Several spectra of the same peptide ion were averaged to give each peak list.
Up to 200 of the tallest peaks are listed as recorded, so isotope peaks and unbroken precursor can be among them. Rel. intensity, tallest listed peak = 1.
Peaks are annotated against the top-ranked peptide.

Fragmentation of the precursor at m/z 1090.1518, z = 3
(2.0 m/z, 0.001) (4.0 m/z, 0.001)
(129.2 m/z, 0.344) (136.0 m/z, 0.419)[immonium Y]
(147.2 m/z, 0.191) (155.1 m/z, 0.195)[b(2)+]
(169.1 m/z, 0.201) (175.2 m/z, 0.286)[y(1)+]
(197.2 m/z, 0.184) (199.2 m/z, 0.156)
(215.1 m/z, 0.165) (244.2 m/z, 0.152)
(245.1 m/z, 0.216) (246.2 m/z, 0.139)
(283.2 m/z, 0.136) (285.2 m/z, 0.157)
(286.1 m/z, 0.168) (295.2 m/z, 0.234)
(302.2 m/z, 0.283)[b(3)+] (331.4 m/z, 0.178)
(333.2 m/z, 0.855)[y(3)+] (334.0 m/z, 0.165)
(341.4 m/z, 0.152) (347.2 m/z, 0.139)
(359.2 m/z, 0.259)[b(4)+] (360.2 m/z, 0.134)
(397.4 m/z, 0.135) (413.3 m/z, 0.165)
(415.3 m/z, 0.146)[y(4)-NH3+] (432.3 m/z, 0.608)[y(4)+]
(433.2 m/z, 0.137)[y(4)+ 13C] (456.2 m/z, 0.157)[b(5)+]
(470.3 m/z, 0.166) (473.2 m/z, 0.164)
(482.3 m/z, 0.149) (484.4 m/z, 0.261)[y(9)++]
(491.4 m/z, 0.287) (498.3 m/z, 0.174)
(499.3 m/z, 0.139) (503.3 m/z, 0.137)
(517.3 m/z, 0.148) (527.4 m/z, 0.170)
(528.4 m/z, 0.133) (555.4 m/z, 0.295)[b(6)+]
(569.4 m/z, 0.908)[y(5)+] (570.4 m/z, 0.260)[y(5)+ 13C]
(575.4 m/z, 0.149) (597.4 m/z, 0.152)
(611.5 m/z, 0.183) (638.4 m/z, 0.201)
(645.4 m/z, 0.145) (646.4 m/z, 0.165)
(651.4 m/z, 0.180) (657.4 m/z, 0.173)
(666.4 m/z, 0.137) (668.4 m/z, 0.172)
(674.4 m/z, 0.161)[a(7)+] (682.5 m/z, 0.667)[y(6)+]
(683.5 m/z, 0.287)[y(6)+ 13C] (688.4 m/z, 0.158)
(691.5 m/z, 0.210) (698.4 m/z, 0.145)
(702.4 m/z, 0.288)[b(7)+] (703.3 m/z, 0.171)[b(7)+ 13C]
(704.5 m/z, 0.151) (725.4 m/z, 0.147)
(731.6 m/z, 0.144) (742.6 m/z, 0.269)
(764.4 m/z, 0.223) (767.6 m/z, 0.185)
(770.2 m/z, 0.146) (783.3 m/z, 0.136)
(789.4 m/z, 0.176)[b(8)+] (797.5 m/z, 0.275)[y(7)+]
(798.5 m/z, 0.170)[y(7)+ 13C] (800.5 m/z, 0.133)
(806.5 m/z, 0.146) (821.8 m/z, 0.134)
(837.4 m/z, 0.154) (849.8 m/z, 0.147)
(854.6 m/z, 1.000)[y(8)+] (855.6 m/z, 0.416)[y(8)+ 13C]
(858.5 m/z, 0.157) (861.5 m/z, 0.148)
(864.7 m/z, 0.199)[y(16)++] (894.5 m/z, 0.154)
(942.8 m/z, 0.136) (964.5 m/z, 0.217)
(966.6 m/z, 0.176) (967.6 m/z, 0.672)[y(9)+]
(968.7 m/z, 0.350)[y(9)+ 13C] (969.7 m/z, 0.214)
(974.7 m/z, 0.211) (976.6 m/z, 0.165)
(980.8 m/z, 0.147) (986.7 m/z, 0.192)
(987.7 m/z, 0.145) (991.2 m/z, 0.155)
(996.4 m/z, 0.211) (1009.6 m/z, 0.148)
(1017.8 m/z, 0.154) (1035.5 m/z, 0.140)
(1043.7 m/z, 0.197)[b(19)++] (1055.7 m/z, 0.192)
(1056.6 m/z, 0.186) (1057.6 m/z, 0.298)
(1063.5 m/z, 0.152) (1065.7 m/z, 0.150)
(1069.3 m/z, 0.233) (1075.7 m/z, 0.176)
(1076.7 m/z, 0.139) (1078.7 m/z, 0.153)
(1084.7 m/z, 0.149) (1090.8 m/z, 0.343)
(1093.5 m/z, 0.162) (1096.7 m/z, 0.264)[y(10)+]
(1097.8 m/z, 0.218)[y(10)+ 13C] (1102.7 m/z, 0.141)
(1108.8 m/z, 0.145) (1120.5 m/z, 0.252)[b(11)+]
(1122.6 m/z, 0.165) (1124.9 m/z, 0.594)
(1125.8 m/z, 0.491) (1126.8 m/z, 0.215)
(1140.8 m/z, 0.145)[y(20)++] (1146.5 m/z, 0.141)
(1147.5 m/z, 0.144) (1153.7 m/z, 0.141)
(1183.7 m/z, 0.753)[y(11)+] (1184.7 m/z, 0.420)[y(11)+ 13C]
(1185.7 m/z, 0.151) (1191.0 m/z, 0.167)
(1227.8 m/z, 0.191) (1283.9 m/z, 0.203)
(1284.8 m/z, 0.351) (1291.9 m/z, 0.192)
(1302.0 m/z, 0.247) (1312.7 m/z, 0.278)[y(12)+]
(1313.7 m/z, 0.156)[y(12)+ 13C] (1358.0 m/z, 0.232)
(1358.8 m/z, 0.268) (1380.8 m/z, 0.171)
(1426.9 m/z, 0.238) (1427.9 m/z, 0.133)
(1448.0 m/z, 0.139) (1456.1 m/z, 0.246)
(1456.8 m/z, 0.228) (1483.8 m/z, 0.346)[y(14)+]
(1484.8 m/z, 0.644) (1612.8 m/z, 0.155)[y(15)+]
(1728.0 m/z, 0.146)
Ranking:
1) GPM(+15.99)GPVFSSLMYEEDEGNESELGDIHVSAR (0.98)
Formula: C138H210N36O52S2
Calculated monoisotopic mass: 3267.4336 Da
Share of listed intensity explained: 39%
Order not fixed by the main ion series: G1-P2, S9-L10, Y12-E14, G17-N18, S28-A29

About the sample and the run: Derived from Zea mays. Fragmentation mode: HCD. MS2 resolution: low (0.5 m/z tolerance).